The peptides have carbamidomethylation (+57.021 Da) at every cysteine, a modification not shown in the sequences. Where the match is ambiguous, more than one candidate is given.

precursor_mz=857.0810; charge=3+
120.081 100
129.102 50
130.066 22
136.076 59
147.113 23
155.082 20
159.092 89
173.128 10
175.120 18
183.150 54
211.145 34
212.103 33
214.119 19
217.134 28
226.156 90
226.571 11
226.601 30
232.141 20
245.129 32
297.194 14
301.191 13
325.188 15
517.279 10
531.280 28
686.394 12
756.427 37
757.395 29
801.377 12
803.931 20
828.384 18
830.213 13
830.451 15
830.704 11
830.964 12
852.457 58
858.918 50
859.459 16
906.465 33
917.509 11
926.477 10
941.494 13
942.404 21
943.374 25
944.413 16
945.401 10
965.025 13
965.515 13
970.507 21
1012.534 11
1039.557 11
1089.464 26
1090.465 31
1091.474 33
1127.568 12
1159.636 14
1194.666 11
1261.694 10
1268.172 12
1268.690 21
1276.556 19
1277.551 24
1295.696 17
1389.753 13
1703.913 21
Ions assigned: immonium F 120.081, immonium W 159.092, immonium Y 136.076, internal PGG 212.103, y8 M+2 1091.474, y8 M+1 1090.465, y8 1089.464, b9 970.507, y7 942.404, y2 232.141, b2 214.119, y1 175.120, internal PGGL 325.188
Candidate sequences:
1. VNPKPDVGYPGGLWFDFMMWGR	0.90
PTMs: none
Calculated mass: 2568.2082 Da
Share of listed intensity explained: 30%
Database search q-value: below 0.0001
Observed mass: 2568.221 Da
Residues the ladder does not order: V1-N2, P3-Y9, P10-W14, D16-W20

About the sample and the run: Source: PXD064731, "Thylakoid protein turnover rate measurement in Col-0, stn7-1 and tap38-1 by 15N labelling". Taxonomy: Arabidopsis thaliana. Protease for the digest: trypsin. The instrument in this experiment was Orbitrap Exploris 240; ions were fragmented by HCD.